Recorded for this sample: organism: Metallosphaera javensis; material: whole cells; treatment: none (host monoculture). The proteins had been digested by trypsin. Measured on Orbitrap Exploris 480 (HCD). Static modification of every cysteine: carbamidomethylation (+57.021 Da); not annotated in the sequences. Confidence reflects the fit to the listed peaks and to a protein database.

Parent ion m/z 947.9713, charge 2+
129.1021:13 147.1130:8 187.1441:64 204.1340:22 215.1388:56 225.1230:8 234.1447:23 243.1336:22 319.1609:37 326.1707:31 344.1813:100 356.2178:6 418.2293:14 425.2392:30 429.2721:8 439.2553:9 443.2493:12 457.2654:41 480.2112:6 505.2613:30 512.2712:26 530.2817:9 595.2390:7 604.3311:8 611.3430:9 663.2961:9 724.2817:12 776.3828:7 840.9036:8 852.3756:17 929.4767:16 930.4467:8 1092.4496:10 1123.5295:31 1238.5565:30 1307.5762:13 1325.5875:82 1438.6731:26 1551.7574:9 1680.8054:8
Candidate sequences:
  TIELISN(deam)GTIKEDMDSK - almost certain, 99%
PTMs: deamidation on N7
Chemical formula: C79H135N19O32S
Theoretical neutral mass: 1893.9241 Da
Residues the ladder does not order: T1-I2, G8-I10, M14-D15
What each peak is:
147.1130	y1
234.1447	y2
480.2112	y4
595.2390	y5
724.2817	y6
852.3756	y7
1123.5295	y10
1238.5565	y11
1325.5875	y12
663.2961	y12^2+
1438.6731	y13
1551.7574	y14
776.3828	y14^2+
1680.8054	y15
840.9036	y15^2+
215.1388	b2
344.1813	b3
457.2654	b4
129.1021	y1-H2O
1307.5762	y12-H2O
326.1707	b3-H2O
439.2553	b4-H2O
187.1441	a2
429.2721	a4
225.1230	internal IE-H2O
243.1336	internal IE
356.2178	internal IEL
443.2493	internal ELIS